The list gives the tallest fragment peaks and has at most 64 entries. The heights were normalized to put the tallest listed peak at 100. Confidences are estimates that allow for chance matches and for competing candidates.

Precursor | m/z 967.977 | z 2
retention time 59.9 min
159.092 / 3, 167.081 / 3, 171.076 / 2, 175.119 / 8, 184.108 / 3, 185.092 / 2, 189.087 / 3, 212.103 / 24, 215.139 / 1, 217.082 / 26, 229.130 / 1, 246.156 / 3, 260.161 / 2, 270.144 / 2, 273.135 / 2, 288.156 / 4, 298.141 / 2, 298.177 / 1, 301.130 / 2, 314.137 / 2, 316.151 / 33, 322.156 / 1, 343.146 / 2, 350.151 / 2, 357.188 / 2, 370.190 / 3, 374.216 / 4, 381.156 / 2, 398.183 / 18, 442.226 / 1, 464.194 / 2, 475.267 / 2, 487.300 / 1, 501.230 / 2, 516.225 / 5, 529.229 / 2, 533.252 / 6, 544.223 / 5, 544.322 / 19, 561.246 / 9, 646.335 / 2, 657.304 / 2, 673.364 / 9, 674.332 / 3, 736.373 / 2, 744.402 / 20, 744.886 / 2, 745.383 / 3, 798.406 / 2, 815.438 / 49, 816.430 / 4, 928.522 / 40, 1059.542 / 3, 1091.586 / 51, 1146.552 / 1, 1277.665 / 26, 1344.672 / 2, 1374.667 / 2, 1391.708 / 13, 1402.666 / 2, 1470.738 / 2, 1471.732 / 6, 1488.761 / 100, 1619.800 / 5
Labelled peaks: 159.09 imm. W | 175.12 y1 | 184.11 int(PN-CO) | 189.09 a2 | 212.10 int(PN) | 217.08 b2 | 229.13 y2-NH3 | 246.16 y2 | 273.14 int(NW-CO) | 288.16 a3 | 298.14 b3-H2O | 301.13 int(NW) | 316.15 b3 | 322.16 int(WY-CO) | 343.15 int(MPN) | 350.15 int(WY) | 357.19 y3-NH3 | 374.22 y3 | 398.18 int(PNW) | 464.19 int(NWY) | 487.30 y4 | 544.32 y5 | 561.25 int(PNWY) | 673.36 y6 | 674.33 int(PNWYI) | 736.37 y13-NH3++ | 744.40 y7 | 744.89 y13++ | 745.38 y13++ iso1 | 798.41 y8-NH3 | 815.44 y8 | 928.52 y9 | 1091.59 y10 | 1277.67 y11 | 1391.71 y12 | 1470.74 y13-H2O | 1471.73 y13-NH3 | 1488.76 y13 | 1619.80 y14
Plausible peptides:
1. TDVMPNWYIAAEGLQAR, probability 99%
Molecular formula: C86H131N23O26S
Explained intensity: 89%
Backbone bonds with an ion: 15 of 16
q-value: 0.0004
Observed mass: 1933.939 Da
Order not fixed by the main ion series: T1-D2

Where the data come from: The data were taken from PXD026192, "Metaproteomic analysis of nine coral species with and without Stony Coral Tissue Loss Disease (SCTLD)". Recorded for this sample: organism: Meandrina meandrites; material: coral nubbin (tissue with skeleton). Proteins were digested with trypsin. Tandem mass spectra were obtained on Orbitrap Fusion Lumos.